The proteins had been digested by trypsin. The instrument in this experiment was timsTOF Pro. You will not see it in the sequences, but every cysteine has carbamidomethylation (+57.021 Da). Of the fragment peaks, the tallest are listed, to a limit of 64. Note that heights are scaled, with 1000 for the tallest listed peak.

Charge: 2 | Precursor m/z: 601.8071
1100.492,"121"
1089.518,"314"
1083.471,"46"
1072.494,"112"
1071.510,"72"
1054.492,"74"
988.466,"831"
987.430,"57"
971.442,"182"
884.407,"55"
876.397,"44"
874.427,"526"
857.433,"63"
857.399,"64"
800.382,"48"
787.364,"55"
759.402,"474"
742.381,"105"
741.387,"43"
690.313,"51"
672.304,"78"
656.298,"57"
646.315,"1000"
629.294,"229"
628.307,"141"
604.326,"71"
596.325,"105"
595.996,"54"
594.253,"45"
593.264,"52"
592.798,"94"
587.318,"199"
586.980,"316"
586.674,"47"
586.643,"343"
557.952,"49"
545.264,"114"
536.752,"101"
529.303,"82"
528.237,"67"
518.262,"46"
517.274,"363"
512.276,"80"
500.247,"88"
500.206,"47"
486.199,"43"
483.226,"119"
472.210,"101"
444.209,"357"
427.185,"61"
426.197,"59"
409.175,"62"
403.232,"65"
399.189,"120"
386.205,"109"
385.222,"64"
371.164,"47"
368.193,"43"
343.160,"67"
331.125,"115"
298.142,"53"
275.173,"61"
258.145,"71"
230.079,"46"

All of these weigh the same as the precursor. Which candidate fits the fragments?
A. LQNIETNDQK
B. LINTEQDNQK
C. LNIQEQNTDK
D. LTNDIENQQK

Best fit: D
Matches among the b and y ions: 3 for A, 3 for B, 2 for C and 11 for D.

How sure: 99%
Assigned peaks: 230.079: int. ND | 258.145: y2-NH3+ | 275.173: y2+ | 331.125: int. TND | 343.160: int. NDI | 385.222: y3-H2O+ | 386.205: y3-NH3+ | 403.232: y3+ | 426.197: b4-H2O+ | 427.185: b4-NH3+ | 444.209: b4+ | 500.247: y4-NH3+ | 517.274: y4+ | 536.752: y9-NH3++ | 545.264: y9++ | 592.798: precursor-H2O++ | 628.307: y5-H2O+ | 629.294: y5-NH3+ | 646.315: y5+ | 741.387: y6-H2O+ | 742.381: y6-NH3+ | 759.402: y6+ | 800.382: b7+ | 857.399: y7-NH3+ | 874.427: y7+ | 971.442: y8-NH3+ | 988.466: y8+ | 1071.510: y9-H2O+ | 1072.494: y9-NH3+ | 1089.518: y9+